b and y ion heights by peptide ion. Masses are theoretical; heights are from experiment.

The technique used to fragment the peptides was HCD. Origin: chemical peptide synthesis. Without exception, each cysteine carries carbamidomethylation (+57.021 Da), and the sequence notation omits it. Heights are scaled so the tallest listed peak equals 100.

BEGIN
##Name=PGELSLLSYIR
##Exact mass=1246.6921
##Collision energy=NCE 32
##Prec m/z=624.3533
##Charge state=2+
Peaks
155.08 : 35 (b2)
175.12 : 11 (y1)
284.12 : 85 (b3)
288.20 : 3 (y2)
397.21 : 27 (b4)
451.27 : 7 (y3)
484.24 : 8 (b5)
538.30 : 33 (y4)
597.32 : 5 (b6)
651.38 : 47 (y5)
710.41 : 3 (b7)
764.47 : 36 (y6)
797.44 : 1 (b8)
851.50 : 100 (y7)
960.50 : 1 (b9)
964.58 : 44 (y8)
1093.63 : 21 (y9)
1150.65 : 51 (y10)
END

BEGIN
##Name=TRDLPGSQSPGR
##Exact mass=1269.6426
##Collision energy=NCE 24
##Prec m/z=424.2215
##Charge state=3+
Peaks
165.10 : 15 (y3^2)
175.12 : 5 (y1)
187.10 : 1 (b3^2)
208.62 : 6 (y4^2)
232.14 : 5 (y2)
243.64 : 1 (b4^2)
258.16 : 1 (b2)
272.65 : 3 (y5^2)
292.16 : 8 (b5^2)
316.16 : 3 (y6^2)
320.67 : 11 (b6^2)
329.19 : 69 (y3)
364.19 : 23 (b7^2)
373.18 : 11 (b3)
393.20 : 11 (y8^2)
416.23 : 100 (y4)
428.22 : 5 (b8^2)
471.74 : 8 (b9^2)
486.27 : 79 (b4)
544.28 : 32 (y5)
583.32 : 1 (b5)
585.30 : 1 (y11^2)
631.32 : 8 (y6)
640.34 : 49 (b6)
688.34 : 14 (y7)
727.37 : 20 (b7)
785.39 : 1 (y8)
855.43 : 7 (b8)
942.46 : 2 (b9)
END

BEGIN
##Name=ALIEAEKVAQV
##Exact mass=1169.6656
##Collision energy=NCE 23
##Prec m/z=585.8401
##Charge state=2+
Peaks
118.09 : 9 (y1)
185.13 : 60 (b2)
246.14 : 23 (y2)
298.21 : 40 (b3)
317.18 : 11 (y3)
372.72 : 1 (y7^2)
378.22 : 1 (b7^2)
416.25 : 4 (y4)
427.26 : 27 (b4)
427.75 : 2 (b8^2)
437.24 : 1 (y8^2)
463.27 : 8 (b9^2)
493.78 : 75 (y9^2)
498.29 : 14 (b5)
527.30 : 31 (b10^2)
544.35 : 14 (y5)
550.32 : 3 (y10^2)
627.33 : 22 (b6)
673.39 : 31 (y6)
744.43 : 73 (y7)
755.43 : 6 (b7)
854.50 : 23 (b8)
873.47 : 100 (y8)
925.54 : 40 (b9)
986.55 : 43 (y9)
1053.59 : 14 (b10)
END

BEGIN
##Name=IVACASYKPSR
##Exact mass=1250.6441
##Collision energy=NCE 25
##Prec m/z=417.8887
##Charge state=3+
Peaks
175.12 : 1 (y1)
213.16 : 9 (b2)
284.20 : 1 (b3)
359.20 : 5 (y3)
369.20 : 1 (y6^2)
404.72 : 4 (y7^2)
484.73 : 13 (y8^2)
487.30 : 3 (y4)
520.25 : 100 (y9^2)
569.79 : 36 (y10^2)
650.36 : 3 (y5)
737.39 : 5 (y6)
808.43 : 8 (y7)
968.46 : 1 (y8)
END